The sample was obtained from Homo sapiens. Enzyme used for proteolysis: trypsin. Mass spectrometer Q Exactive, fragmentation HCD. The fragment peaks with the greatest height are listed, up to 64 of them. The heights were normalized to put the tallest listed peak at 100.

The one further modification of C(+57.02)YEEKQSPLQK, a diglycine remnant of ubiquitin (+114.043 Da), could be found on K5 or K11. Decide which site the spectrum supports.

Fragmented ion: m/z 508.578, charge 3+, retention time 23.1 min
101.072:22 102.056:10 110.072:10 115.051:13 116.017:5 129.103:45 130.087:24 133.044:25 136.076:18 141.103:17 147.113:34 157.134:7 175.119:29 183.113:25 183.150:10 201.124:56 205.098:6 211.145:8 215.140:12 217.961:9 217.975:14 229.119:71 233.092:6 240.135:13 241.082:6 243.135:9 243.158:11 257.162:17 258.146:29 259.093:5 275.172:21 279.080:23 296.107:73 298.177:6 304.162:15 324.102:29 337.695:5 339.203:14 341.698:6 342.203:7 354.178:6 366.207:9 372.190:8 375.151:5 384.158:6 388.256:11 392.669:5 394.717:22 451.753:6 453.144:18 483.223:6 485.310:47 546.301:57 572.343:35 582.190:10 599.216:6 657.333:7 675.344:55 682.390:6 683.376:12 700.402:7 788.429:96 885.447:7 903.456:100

K5 is the site: C(+57.02)YEEK(+114.04)QSPLQK. The ion evidence from y1 at 147.113, y4 at 485.310 and y5 at 572.343 matches a modified K5 and not a modification on K11.

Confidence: very strong, 99%
Annotated peaks: 101.072 = Q immonium, 102.056 = E immonium, 129.103 = y1-H2O, 130.087 = y1-NH3, 133.044 = a1, 136.076 = Y immonium, 147.113 = y1, 243.158 = y4²⁺, 257.162 = y2-H2O, 258.146 = y2-NH3, 275.172 = y2, 296.107 = a2, 298.177 = int SPL, 324.102 = b2, 339.203 = int PLQ, 341.698 = y6-H2O²⁺, 388.256 = y3, 453.144 = b3, 485.310 = y4, 572.343 = y5, 582.190 = b4, 682.390 = y6-H2O, 683.376 = y6-NH3, 700.402 = y6